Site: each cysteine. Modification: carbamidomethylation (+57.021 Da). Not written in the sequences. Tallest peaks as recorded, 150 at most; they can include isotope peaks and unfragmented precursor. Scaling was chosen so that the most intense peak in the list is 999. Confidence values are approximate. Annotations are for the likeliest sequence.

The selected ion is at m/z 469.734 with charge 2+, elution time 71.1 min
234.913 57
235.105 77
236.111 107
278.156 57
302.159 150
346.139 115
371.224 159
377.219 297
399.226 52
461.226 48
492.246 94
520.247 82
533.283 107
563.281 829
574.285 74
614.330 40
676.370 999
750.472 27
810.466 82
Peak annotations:
676.370,y6
563.281,y5
377.219,y3
346.139,internal DVM
492.246,y4
235.105,a2
278.156,y2
461.226,precursor-NH3++
Assignment: DFLADVMK
Est. probability: 99%
Modified residues: none
Molecular formula: C42H67N9O13S
Calculated monoisotopic mass: 937.4579 Da
Matched intensity: 73%
Cleavages seen: 5 of 7
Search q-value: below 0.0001

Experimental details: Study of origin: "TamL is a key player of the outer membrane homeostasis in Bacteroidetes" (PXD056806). Sampled organism(s): Flavobacterium johnsoniae. Experimental condition: medium: CYE medium. The peptides result from digestion with trypsin. Instrument used: timsTOF Pro.